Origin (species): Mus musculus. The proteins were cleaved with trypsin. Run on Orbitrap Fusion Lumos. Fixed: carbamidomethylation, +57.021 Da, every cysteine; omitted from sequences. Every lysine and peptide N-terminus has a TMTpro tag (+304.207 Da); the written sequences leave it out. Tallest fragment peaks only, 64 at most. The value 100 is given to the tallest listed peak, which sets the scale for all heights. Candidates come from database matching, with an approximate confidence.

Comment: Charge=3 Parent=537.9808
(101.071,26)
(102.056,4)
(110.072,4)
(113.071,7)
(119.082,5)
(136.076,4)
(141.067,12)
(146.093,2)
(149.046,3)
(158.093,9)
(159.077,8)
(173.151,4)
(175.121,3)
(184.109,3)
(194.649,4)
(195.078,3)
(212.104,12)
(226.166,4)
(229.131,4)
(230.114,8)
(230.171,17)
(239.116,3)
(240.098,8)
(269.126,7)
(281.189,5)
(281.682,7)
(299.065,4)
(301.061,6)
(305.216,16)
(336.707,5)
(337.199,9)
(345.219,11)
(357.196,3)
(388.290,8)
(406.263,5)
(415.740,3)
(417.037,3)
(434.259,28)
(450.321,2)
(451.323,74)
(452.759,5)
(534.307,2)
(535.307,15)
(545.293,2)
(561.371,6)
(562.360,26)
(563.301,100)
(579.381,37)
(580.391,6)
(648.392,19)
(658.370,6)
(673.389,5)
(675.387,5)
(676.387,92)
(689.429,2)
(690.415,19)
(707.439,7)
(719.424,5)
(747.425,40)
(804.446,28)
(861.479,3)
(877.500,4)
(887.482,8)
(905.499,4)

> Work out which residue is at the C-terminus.
Lysine, written K.

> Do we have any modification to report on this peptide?
Modifications to report: none.

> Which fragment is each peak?
y1: 451.32
y1^2: 226.17
y2: 579.38
y3: 707.44
b1: 434.26
b2: 563.30
b3: 676.39
b4: 747.43
b5: 804.45
b6: 905.50
y2-H2O: 561.37
y2-NH3: 562.36
y2-NH3^2: 281.68
y3-H2O: 689.43
y3-NH3: 690.42
b2-H2O: 545.29
b3-H2O: 658.37
b6-H2O: 887.48
a1: 406.26
a2: 535.31
a3: 648.39
a6: 877.50
int(GT-H2O): 141.07
int(GT): 159.08
int(TQ-H2O): 212.10
int(TQ): 230.11
Imm-Q: 101.07
Imm-E: 102.06
cleaved tag: 305.22

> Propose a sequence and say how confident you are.
EELAGTQQK
Assignment confidence: firm
Also possible: nothing close